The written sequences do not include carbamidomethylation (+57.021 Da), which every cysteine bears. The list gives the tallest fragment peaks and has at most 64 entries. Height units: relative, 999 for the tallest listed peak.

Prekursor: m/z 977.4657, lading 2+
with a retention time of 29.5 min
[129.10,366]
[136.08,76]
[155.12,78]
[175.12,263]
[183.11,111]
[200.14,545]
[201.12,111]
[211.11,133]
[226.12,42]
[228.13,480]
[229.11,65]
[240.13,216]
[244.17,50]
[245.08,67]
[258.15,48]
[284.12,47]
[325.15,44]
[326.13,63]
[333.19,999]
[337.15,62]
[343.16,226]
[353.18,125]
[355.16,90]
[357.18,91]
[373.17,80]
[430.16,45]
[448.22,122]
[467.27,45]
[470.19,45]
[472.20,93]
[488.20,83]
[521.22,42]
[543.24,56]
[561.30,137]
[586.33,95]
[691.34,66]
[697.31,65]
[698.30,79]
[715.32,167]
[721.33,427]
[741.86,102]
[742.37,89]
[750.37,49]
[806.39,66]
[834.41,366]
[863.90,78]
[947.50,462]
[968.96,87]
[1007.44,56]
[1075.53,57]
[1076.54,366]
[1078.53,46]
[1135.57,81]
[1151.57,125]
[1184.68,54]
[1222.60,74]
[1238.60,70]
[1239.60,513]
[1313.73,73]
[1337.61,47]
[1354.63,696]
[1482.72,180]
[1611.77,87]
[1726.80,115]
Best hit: NLN(+0.98)EKDYELLCLDGTR (confident, 99%)
Modifications: deamidation on N3
Molecular formula: C82H132N22O31S
Calculated mass: 1952.9150 Da
Precursor error: +1.0 ppm
Matched intensity: 78%
Backbone bonds with an ion: 13 of 15
Protein: Serotransferrin (TF, P02787)
Position in protein: 572-587
Measured neutral mass: 1952.917 Da
Order not shown by the fragments: N1-L2, G14-T15
Annotated peaks:
immonium Y	136.08
y1	175.12
a2	200.14
b2-NH3	211.11
b2	228.13
int EK-H2O	240.13
int N(+0.98)E	245.08
int EK	258.15
b3-H2O	325.15
b3-NH3	326.13
y3	333.19
b3	343.16
int N(+0.98)EK-H2O	355.16
int N(+0.98)EK	373.17
y4	448.22
b4	472.20
int N(+0.98)EKD	488.20
int DYEL	521.22
y5	561.30
b11²⁺	697.31
b6-NH3	698.30
b6	715.32
y6	721.33
y12²⁺	741.86
y13²⁺	806.39
y7	834.41
y14²⁺	863.90
y8	947.50
precursor-NH3²⁺	968.96
b8	1007.44
y9	1076.54
y10	1239.60
y11-NH3	1337.61
y11	1354.63
y12	1482.72
y13	1611.77
y14	1726.80

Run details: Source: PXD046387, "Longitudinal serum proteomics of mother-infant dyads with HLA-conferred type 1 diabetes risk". The biological source of the sample is Homo sapiens. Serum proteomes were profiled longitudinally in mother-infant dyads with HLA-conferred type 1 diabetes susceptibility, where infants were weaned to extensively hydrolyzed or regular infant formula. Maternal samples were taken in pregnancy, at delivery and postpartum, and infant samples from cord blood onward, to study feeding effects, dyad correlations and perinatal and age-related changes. Sample details: material: cord blood serum; clinical group: HLA-conferred type 1 diabetes risk; time: birth. Digestion protease: trypsin. Recorded with HCD fragmentation (instrument: Q Exactive HF).